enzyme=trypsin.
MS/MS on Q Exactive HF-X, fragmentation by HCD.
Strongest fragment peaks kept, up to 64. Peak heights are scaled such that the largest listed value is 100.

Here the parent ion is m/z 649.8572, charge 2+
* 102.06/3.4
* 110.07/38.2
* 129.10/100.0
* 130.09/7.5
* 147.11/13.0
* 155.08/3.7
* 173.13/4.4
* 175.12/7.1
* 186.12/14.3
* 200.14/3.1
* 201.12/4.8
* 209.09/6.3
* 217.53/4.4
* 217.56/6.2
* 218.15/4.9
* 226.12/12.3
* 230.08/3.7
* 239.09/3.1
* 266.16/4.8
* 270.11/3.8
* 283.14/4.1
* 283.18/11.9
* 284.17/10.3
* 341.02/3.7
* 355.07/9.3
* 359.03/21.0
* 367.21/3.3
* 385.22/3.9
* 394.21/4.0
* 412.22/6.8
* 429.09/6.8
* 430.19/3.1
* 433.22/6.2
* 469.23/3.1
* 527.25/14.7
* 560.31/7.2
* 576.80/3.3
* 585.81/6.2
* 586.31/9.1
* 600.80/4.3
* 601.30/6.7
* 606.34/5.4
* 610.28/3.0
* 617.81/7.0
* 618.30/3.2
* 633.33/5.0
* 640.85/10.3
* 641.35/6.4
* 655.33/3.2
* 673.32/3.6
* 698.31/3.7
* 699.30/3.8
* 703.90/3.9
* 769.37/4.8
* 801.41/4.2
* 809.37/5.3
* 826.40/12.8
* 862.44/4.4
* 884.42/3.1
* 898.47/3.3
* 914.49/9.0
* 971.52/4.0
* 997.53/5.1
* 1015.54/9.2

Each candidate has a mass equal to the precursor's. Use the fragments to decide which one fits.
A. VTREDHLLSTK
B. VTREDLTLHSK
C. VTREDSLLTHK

Option C, VTREDSLLTHK. b and y ions with a match: 4 for A, 4 for B and 9 for C.

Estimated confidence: 99%
Peaks accounted for:
  129.10 y1-H2O
  110.07 immonium H
  147.11 y1
  284.17 y2
  640.85 precursor-H2O^2
  1015.54 b9
  914.49 b8
  130.09 y1-NH3
  601.30 b5
  641.35 precursor-NH3^2
  997.53 b9-H2O
  201.12 b2
  266.16 y2-H2O
  173.13 a2
  801.41 b7
  385.22 y3
  102.06 immonium E
  576.80 b10^2
  367.21 y3-H2O